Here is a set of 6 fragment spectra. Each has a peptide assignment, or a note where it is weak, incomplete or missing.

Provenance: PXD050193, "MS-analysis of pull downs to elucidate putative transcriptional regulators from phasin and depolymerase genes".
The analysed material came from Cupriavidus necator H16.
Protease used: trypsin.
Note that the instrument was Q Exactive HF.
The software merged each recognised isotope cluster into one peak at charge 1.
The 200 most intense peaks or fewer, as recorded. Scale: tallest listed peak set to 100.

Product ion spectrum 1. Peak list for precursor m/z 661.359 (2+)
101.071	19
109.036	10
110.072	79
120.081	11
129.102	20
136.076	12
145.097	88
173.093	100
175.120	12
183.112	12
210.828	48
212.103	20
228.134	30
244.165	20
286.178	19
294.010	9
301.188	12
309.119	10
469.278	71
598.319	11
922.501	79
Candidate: TALNPNLEPAGPK
Conf.: 99%
Other candidates: none
Peak labels: y1-H2O at 129.102, a2 at 145.097, b2 at 173.093, int NP at 212.103, int LN at 228.134, y2 at 244.165, b3 at 286.178, y3 at 301.188, y5 at 469.278, y6 at 598.319, y9 at 922.501

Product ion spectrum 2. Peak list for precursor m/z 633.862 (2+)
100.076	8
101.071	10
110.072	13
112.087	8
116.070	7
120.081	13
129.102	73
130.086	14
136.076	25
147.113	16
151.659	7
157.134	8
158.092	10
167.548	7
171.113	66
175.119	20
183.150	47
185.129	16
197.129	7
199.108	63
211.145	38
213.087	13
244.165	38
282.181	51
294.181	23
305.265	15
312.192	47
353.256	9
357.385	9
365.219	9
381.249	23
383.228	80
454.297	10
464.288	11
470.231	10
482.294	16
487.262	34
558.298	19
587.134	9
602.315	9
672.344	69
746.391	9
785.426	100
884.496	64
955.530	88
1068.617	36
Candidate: TPLAVINAPASGR
Conf.: 99%
Other candidates: none
Peak labels: imm. R-NH3 at 112.087, int LA-CO at 157.134, y1-NH3 at 158.092, a2 at 171.113, y1 at 175.119, int PL-CO at 183.150, int LA at 185.129, b2 at 199.108, int PL at 211.145, int PLA at 282.181, b3-H2O at 294.181, b3 at 312.192, b4-H2O at 365.219, int PLAV at 381.249, b4 at 383.228, b5-H2O at 464.288, y5-NH3 at 470.231, b5 at 482.294, y5 at 487.262, y6 at 558.298, y7 at 672.344, y8 at 785.426, y9 at 884.496, y10 at 955.530, y11 at 1068.617

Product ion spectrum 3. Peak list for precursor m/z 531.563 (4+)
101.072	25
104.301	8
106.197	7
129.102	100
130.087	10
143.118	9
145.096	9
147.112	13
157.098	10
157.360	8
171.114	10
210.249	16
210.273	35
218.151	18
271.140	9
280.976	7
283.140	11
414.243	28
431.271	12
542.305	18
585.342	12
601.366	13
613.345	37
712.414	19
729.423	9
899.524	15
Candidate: RGTVQAVLGDKVAVQGVNIAK
Conf.: 90%
Other candidates: none
Peak labels: imm. Q at 101.072, y1-H2O at 129.102, y1-NH3 at 130.087, y1 at 147.112, y2 at 218.151, int GVN at 271.140, b4 at 414.243, b5 at 542.305, a6 at 585.342, y6 at 601.366, b6 at 613.345, b7 at 712.414, y7 at 729.423, y9 at 899.524

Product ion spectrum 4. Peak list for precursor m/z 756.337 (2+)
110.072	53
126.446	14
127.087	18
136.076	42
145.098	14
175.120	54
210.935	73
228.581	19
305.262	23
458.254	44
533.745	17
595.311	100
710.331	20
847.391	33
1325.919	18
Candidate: ATDDYVHDHPWR
Conf.: 90%
Other candidates: none
Peak labels: imm. H at 110.072, imm. Y at 136.076, a2 at 145.098, y1 at 175.120, y3 at 458.254, y4 at 595.311, y5 at 710.331, y6 at 847.391

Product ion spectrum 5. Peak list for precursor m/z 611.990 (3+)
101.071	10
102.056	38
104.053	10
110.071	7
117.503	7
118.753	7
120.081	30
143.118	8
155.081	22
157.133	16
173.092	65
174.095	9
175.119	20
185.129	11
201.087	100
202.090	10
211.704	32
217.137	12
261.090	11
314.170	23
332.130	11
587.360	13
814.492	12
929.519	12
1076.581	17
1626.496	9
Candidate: AELAEMLFDQVGLNKR
Conf.: 90%
Other candidates: none
Peak labels: imm. Q at 101.071, imm. E at 102.056, imm. M at 104.053, imm. F at 120.081, int LA-CO at 157.133, a2 at 173.092, a2 isotope at 174.095, y1 at 175.119, int LA at 185.129, b2 at 201.087, b2 isotope at 202.090, int EM at 261.090, b3 at 314.170, int AEM at 332.130, y5 at 587.360, y7 at 814.492, y8 at 929.519, y9 at 1076.581

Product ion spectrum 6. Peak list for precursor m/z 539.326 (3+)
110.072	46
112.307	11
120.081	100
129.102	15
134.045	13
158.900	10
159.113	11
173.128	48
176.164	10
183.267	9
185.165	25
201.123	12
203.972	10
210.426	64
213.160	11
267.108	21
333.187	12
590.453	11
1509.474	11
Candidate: VLVLHGPNLNLLGTR
Conf.: 60%
Other candidates: other (40%)
Peak labels: imm. H at 110.072, a2 at 185.165, b2 at 213.160, y3 at 333.187